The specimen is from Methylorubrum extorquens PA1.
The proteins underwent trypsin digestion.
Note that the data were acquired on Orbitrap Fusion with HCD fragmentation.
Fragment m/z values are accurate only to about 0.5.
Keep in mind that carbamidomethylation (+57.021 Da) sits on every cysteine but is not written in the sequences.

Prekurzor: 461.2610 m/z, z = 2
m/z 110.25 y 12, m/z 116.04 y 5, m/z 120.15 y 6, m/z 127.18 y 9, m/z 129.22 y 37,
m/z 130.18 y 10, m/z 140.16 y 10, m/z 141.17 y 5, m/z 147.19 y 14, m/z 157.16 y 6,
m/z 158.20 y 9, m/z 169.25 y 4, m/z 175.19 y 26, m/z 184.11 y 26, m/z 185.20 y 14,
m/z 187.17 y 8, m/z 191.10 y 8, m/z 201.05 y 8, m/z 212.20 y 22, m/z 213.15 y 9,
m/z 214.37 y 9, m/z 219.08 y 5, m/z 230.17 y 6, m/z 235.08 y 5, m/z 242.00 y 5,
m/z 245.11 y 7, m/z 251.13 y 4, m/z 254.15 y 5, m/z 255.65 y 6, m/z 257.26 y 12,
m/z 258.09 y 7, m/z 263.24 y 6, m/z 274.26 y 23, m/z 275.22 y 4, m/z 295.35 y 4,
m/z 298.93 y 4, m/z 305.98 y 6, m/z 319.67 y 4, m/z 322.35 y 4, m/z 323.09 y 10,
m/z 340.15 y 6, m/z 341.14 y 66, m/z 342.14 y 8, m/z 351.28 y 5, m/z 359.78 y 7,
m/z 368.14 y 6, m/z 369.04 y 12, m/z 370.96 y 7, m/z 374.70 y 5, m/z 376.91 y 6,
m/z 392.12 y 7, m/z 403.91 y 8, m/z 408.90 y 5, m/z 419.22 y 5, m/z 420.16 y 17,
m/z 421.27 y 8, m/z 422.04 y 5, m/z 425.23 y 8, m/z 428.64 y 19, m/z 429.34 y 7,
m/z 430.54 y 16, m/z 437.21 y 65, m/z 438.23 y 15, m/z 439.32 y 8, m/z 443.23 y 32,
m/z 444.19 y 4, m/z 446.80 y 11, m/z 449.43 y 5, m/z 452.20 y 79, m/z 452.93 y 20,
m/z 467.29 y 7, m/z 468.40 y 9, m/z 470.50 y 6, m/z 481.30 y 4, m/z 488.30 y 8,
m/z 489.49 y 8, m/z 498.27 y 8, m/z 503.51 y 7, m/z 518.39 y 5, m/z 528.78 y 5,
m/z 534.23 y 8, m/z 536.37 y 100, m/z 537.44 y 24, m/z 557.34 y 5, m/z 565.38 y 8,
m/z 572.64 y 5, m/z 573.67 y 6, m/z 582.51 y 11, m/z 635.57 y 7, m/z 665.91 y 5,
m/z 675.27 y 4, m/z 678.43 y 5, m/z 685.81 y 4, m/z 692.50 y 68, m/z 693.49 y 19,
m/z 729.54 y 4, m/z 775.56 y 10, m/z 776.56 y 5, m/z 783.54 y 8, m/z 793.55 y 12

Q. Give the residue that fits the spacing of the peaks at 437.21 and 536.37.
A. Gap: 99.16 | Match: valine (V) | Residue mass: 99.07

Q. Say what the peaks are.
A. 175.19 y1, 274.26 y2, 437.21 y3, 536.37 y4, 692.50 y6, 793.55 y7, 230.17 b2, 157.16 y1-H2O, 158.20 y1-NH3, 257.26 y2-NH3, 212.20 b2-H2O, 467.29 b5-H2O, 468.40 b5-NH3, 729.54 b7-H2O, 452.20 prec-H2O^2, 438.23 y3 13C, 537.44 y4 13C, 693.49 y6 13C

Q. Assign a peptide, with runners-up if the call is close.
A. QTGVVYVR
Probability correct: 99%